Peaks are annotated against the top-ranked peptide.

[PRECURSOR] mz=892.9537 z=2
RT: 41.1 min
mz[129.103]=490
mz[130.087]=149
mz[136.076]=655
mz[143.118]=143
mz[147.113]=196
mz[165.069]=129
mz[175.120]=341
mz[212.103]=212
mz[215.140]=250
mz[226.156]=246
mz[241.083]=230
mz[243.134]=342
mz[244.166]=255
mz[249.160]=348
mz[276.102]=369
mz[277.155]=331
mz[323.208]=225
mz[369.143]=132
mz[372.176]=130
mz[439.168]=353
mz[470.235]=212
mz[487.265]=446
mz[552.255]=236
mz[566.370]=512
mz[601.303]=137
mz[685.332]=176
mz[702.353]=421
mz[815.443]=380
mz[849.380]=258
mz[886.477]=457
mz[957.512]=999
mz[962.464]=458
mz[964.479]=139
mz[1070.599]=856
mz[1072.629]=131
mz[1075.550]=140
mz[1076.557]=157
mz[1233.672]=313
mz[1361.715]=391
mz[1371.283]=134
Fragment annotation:
imm. Y: 136.076
y1+: 175.120
int. NP: 212.103
int. IT: 215.140
a2+: 249.160
int. M(+15.99)Q: 276.102
b2+: 277.155
int. M(+15.99)QY: 439.168
y4-NH3+: 470.235
y4+: 487.265
b4+: 552.255
y5+: 601.303
y6-NH3+: 685.332
y6+: 702.353
y7+: 815.443
y8+: 886.477
y9+: 957.512
y10+: 1070.599
y11+: 1233.672
y12+: 1361.715
What it could be:
  YIM(+15.99)QYIAAITNPSQR: secure, 99%
PTMs: oxidation on M3; Formula: C79H125N21O24S; Explained intensity: 63%; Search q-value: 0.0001; From protein: Unconventional myosin-Id (MYO1D, O94832); Residues: 114-128; Organism: Homo sapiens; Observed mass: 1783.893 Da; Order taken from the database: Y1-I2, P12-Q14

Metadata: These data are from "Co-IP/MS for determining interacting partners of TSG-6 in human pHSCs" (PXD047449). The sample comes from Homo sapiens. Enzyme used for proteolysis: trypsin. The fragmentation method was HCD, and the measurements were made on Orbitrap Fusion.